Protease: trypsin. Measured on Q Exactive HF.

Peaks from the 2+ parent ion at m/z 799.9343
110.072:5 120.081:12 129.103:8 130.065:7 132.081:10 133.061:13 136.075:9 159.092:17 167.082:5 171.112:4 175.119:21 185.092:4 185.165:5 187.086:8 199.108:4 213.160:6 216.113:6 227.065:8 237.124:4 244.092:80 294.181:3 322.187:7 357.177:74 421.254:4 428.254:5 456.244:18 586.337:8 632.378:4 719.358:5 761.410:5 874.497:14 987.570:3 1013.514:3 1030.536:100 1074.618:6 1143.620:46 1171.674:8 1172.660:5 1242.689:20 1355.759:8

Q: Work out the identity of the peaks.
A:
y1 +R: 175.119
y5: 719.358
y8 +PTI: 1030.536
y9 +I: 1143.620
y10 +V: 1242.689
b2 +DQ: 244.092
b3 +L: 357.177
b4 +V: 456.244
y8-17: 1013.514
b2-17: 227.065
a4: 428.254
int PT-28: 171.112
int LV-28: 185.165
int PT: 199.108
int LV: 213.160
F immonium: 120.081
Y immonium: 136.075

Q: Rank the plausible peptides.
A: DQLVIPTIYFYAR (99%)

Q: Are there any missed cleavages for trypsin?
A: Missed sites: 0.